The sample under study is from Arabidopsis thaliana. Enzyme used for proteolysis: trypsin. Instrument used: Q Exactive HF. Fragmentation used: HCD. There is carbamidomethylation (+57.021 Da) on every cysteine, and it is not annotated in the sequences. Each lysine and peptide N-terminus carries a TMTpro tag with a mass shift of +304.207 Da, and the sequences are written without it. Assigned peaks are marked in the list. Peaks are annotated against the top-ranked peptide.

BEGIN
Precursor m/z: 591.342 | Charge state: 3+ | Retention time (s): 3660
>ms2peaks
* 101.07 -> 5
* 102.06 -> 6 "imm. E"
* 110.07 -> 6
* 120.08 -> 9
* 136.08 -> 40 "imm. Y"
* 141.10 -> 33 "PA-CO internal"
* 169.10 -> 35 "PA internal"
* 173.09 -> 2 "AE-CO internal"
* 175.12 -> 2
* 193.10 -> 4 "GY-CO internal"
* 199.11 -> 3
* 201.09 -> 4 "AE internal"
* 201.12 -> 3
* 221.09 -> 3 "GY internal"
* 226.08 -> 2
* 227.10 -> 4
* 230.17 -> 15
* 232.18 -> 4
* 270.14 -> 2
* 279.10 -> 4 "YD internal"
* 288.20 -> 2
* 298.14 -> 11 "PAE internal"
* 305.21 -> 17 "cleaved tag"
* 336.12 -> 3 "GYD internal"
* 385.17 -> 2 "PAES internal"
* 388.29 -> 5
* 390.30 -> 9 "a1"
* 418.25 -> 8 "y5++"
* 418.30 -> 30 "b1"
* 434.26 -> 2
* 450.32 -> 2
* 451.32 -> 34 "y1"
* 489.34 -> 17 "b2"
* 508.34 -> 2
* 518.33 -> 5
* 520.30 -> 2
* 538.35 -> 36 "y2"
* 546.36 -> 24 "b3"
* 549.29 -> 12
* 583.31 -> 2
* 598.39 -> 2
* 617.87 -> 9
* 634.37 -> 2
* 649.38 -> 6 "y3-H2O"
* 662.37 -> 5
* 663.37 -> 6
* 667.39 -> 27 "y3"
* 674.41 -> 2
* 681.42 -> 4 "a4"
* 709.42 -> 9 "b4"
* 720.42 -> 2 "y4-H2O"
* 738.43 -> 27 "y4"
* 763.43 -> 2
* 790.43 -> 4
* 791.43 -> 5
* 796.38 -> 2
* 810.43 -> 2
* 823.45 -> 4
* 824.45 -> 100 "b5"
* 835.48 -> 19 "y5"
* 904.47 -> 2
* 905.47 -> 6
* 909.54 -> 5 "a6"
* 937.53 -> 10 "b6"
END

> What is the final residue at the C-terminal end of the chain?
Lysine, symbol K.

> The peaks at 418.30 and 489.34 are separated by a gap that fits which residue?
They sit 71.04 apart, and that matches alanine (A) (residue mass 71.04).

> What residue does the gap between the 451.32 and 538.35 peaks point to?
The two peaks differ by 87.03; this matches serine (S), residue mass 87.03.

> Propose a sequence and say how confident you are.
LAGYDIPAESK
Confidence: 0.99